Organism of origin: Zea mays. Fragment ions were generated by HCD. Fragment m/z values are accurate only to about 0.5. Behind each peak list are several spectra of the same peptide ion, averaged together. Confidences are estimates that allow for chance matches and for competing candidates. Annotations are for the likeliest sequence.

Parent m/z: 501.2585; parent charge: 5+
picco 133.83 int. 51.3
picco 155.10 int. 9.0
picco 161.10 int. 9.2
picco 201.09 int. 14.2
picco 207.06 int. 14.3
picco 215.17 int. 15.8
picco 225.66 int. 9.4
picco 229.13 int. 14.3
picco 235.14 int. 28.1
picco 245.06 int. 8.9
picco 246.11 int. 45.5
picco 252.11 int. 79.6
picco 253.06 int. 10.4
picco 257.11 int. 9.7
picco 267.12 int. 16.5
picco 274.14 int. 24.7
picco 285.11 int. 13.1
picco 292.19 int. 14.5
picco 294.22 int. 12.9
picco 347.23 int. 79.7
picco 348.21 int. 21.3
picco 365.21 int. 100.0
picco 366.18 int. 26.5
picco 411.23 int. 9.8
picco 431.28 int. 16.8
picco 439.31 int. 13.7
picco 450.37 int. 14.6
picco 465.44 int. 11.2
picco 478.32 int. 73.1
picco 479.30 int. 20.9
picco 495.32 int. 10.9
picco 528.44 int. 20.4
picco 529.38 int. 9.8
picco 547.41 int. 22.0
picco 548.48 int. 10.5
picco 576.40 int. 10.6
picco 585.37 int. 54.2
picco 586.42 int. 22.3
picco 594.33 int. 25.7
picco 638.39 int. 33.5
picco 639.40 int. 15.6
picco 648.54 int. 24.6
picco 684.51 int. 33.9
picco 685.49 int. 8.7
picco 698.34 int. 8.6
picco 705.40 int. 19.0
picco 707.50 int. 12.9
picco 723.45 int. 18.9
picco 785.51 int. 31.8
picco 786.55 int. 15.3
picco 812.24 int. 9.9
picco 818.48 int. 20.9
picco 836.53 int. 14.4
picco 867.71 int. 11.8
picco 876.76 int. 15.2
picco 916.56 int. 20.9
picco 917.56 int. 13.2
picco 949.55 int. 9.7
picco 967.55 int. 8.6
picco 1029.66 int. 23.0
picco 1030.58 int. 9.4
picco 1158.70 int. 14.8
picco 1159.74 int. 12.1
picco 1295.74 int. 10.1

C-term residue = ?
Lysine, K.

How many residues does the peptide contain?
The peptide has 21 residues.

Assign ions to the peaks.
294.22 -> y2 +FK | 431.28 -> y3 +H | 528.44 -> y4 +P | 585.37 -> y5 +G | 684.51 -> y6 +V | 785.51 -> y7 +T | 916.56 -> y8 +M | 1029.66 -> y9 +I | 1158.70 -> y10 +E | 1295.74 -> y11 +H | 648.54 -> y11++ | 812.24 -> y14++ +DLV | 876.76 -> y15++ +E | 252.11 -> b2 +HN | 365.21 -> b3 +I | 478.32 -> b4 +I | 638.39 -> b5 +C[Carbamidomethyl] | 235.14 -> b2-NH3 | 347.23 -> b3-H2O | 450.37 -> a4 | 723.45 -> a6 | 967.55 -> a8 | 366.18 -> b3 M+1 | 479.30 -> b4 M+1 | 586.42 -> y5 M+1 | 639.40 -> b5 M+1 | 685.49 -> y6 M+1 | 786.55 -> y7 M+1 | 917.56 -> y8 M+1 | 1030.58 -> y9 M+1 | 1159.74 -> y10 M+1

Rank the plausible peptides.
HNIIC[Carbamidomethyl]IEDLVHEIMTVGPHFK
Confidence: high

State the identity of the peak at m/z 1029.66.
The peak at m/z 1029.66 is assigned to y9, which represents the last 9 residues (IMTVGPHFK), charge 1+.

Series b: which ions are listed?
b2, b3, b4 and b5.

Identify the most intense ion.
The signal at m/z 365.21 is annotated b3: the first 3 residues (HNI), charge 1+.

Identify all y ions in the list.
y2, y3, y4, y5, y6, y7, y8, y9, y10, y11, y14 and y15.